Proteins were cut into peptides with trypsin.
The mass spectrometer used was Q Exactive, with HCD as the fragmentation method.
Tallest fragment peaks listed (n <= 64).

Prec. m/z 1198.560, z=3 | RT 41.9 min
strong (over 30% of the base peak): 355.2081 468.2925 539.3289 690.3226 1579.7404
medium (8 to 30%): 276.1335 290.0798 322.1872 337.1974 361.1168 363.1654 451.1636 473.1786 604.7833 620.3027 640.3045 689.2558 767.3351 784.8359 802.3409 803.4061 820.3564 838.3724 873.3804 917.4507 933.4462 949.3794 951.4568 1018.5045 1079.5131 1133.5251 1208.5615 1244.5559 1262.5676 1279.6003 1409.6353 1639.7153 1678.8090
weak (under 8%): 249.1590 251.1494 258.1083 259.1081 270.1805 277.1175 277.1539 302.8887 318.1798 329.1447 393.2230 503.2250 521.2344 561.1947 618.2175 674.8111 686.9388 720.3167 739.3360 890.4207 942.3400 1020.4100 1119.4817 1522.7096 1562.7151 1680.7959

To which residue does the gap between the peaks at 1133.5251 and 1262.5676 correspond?
The spacing comes out at 129.0425. That corresponds to glutamate (E), residue mass 129.0426.

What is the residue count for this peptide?
It has 32 residues.

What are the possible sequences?
FQSSAVM[Oxidation]ALQEAC[Carbamidomethyl]EAYLVGLFEDTNLC[Trioxidation]AIHAK
Match probability: 90%
Other contenders: n/a

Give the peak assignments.
355.2081	y3 +HAK
468.2925	y4 +I
539.3289	y5 +A
690.3226	y6 +C[Trioxidation]
803.4061	y7 +L
917.4507	y8 +N
1018.5045	y9 +T
1133.5251	y10 +D
1262.5676	y11 +E
1409.6353	y12 +F
1522.7096	y13 +L
1579.7404	y14 +G
1678.8090	y15 +V
276.1335	b2 +FQ
363.1654	b3 +S
521.2344	b5 +SA
620.3027	b6 +V
767.3351	b7 +M[Oxidation]
838.3724	b8 +A
951.4568	b9 +L
1079.5131	b10 +Q
1208.5615	b11 +E
1279.6003	b12 +A
1639.7153	b15 +C[Carbamidomethyl]EA
337.1974	y3-H2O
1244.5559	y11-H2O
1562.7151	y14-NH3
259.1081	b2-NH3
503.2250	b5-H2O
820.3564	b8-H2O
933.4462	b9-H2O
249.1590	internal-YL-CO
251.1494	internal-IH
258.1083	internal-QE
270.1805	internal-LVG
277.1175	internal-FE
277.1539	internal-YL
290.0798	internal-C[Carbamidomethyl]E
318.1798	internal-GLF
322.1872	internal-AIH
329.1447	internal-QEA
361.1168	internal-EAC[Carbamidomethyl]
393.2230	internal-AIHA
473.1786	internal-C[Trioxidation]AIH

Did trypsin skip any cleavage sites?
Zero.

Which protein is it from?
Histone H3.1 (H3c1, P68433), residues 85 to 116 (other genes whose proteins hold it: 1).